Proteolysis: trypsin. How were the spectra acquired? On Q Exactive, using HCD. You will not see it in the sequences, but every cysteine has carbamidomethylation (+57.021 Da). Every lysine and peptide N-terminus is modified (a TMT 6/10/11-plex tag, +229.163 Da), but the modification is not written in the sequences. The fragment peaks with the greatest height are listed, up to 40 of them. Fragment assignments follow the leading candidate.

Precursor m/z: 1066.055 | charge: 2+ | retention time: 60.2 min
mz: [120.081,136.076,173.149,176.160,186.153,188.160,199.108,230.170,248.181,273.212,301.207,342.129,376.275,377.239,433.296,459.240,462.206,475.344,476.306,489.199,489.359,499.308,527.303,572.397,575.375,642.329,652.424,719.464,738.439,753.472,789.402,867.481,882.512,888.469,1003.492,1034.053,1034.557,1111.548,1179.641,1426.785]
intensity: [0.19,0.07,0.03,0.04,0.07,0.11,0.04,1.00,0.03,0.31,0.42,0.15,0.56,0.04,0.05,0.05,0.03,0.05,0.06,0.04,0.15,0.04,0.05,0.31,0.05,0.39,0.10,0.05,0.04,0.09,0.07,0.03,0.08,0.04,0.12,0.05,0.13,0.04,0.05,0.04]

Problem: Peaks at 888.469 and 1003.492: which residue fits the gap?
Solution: The difference is 115.023, which corresponds to aspartate (D), residue mass 115.027.

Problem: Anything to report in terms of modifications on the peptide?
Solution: Affirmative: oxidation on M8.

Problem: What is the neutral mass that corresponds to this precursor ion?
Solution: 2130.095 Da, i.e. (m/z − 1.00728) × 2.

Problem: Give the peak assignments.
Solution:
376.28	y1 +K
489.36	y2 +L
652.42	y3 +Y
753.47	y4 +T
882.51	y5 +E
301.21	b1 +A
527.30	b3 +PE
642.33	b4 +D
789.40	b5 +F
888.47	b6 +V
1003.49	b7 +D
1179.64	y8-64
273.21	a1
499.31	a3
1034.05	precursor-64^2
342.13	internal PED
489.20	internal PEDF
120.08	immonium F
136.08	immonium Y
230.17	intact tag

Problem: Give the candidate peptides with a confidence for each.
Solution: APEDFVDM(+15.99)VETYLK
Confidence: almost certain, 99%

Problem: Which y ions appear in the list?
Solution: y1, y2, y3, y4 and y5.

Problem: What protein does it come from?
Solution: GTP-binding protein 8 (Gtpbp8, Q9CY28), residues 173 to 186.

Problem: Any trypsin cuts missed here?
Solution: No, none.